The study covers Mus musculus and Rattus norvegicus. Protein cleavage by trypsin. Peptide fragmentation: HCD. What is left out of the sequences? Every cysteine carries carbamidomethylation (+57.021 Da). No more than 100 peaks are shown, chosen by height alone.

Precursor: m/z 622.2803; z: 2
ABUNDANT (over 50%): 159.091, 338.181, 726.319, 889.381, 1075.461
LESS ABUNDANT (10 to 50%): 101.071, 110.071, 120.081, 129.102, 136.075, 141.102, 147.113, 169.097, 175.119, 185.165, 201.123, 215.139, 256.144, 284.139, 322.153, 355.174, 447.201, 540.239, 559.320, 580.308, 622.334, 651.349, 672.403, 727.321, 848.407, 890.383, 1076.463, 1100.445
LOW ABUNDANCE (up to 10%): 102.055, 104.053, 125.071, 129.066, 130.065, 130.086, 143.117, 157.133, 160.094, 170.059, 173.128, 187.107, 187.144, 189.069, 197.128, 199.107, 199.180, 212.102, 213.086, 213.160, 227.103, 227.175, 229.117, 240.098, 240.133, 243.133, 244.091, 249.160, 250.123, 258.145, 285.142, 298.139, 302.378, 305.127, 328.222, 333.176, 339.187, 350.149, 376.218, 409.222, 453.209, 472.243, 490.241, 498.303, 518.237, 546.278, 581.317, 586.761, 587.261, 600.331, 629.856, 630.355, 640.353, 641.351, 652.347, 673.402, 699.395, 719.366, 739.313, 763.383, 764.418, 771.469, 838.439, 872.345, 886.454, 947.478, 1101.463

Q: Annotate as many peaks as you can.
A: 175.119 -> y1 +R | 338.181 -> y2 +Y | 453.209 -> y3 +D | 540.239 -> y4 +S | 726.319 -> y5 +W | 889.381 -> y6 +Y | 1075.461 -> y7 +W | 586.761 -> y8 2+ +P | 169.097 -> b2 +AP | 355.174 -> b3 +W | 518.237 -> b4 +Y | 141.102 -> a2 | 490.241 -> a4 | 256.144 -> int(PW-CO) | 284.139 -> int(PW) | 322.153 -> int(WY-CO) | 350.149 -> int(WY) | 447.201 -> int(PWY) | 136.075 -> imm Y | 159.091 -> imm W | 160.094 -> imm W M+1 | 285.142 -> int(PW) M+1 | 339.187 -> y2 M+1 | 587.261 -> y8 2+ M+1 | 727.321 -> y5 M+1 | 890.383 -> y6 M+1 | 1076.463 -> y7 M+1

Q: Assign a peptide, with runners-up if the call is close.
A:
* APWYWSDYR (99%)

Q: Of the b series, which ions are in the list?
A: b2, b3 and b4.